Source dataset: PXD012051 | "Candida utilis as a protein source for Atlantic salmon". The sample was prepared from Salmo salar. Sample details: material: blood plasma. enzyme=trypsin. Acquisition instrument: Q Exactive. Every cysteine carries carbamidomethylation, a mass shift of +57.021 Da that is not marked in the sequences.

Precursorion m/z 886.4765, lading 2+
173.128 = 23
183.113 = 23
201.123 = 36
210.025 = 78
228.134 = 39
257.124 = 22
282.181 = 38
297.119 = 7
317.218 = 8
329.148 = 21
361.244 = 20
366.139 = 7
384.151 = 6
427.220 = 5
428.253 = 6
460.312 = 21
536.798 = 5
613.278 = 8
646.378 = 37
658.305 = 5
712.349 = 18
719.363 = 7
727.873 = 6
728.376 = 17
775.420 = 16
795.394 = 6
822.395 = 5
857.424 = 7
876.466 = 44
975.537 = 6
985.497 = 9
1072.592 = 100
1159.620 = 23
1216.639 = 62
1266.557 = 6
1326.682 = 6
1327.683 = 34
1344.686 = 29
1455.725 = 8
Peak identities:
* 361.244 = y3 +TLK
* 460.312 = y4 +V
* 646.378 = y6 +GE
* 775.420 = y7 +E
* 876.466 = y8 +T
* 975.537 = y9 +V
* 1072.592 = y10 +P
* 536.798 = y10 2+
* 1159.620 = y11 +S
* 1216.639 = y12 +G
* 1344.686 = y13 +Q
* 201.123 = b2 +VT
* 428.253 = b4 +VQ
* 1326.682 = y13-H2O
* 1327.683 = y13-NH3
* 1455.725 = y14-NH3
* 727.873 = y14-H2O 2+
* 728.376 = y14-NH3 2+
* 183.113 = b2-H2O
* 282.181 = b3-H2O
* 173.128 = a2
* 228.134 = internal VQ
* 257.124 = internal QQ
* 427.220 = internal PVTE
Proposed sequence: VTVQQGSPVTEGEVTLK
Match confidence: near certain
Chemical formula: C76H130N20O28
Mass error: +1.2 ppm
Explained intensity: 76%
Bond coverage: 11 of 16
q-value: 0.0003
Order not fixed by the main ion series: V1-T2, V3-Q4, G12-E13, T15-K17